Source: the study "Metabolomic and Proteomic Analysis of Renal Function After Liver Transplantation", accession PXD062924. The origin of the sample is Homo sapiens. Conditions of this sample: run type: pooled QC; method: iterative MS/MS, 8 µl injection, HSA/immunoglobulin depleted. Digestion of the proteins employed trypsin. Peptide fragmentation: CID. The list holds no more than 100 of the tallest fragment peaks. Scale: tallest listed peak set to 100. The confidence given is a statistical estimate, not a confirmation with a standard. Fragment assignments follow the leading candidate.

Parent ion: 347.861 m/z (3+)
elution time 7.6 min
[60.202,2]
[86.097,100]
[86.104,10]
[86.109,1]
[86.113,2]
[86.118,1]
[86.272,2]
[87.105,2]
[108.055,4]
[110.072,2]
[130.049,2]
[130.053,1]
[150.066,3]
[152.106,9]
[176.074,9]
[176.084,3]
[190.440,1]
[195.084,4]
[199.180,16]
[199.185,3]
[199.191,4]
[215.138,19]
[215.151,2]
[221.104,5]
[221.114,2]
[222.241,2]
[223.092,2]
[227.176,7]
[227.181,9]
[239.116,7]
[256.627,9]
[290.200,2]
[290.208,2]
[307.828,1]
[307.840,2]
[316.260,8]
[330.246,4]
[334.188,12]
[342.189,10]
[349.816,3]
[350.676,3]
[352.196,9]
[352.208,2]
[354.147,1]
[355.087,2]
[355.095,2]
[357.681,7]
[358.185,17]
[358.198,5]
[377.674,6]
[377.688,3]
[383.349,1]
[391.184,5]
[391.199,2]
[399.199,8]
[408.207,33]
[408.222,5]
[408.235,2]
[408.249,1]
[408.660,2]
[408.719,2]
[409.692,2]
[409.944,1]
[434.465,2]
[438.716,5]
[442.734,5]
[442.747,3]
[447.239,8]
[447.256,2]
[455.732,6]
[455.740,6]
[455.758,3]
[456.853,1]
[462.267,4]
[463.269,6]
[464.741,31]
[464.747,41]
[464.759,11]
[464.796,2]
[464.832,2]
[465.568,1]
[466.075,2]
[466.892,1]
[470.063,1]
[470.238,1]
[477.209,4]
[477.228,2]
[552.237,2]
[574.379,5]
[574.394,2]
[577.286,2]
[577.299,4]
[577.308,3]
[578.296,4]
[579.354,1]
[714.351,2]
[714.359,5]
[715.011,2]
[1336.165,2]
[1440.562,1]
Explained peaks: 462.267 (y4), 577.299 (y5), 714.351 (y6), 357.681 (y6++), 408.207 (y7++), 464.747 (y8++), 227.176 (b2), 377.688 (b7++), 399.199 (y7-H2O++), 455.740 (y8-H2O++), 199.180 (a2), 342.189 (p-NH3+++), 215.138 (int. LT), 221.104 (int. TH-H2O), 239.116 (int. TH), 334.188 (int. LTH-H2O), 352.196 (int. LTH), 86.097 (imm L/I), 110.072 (imm H)
Call: ILTHDSSIR
P(correct): 99%
Formula: C44H76N14O15 | Calculated mass: 1040.5615 Da | Explained intensity: 49% | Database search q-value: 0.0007 | Source protein: Fibrinogen gamma chain (FGG, P02679) | Position in protein: 126-134 | Measured neutral mass: 1040.561 Da | Cleavage: one end was not made by the enzyme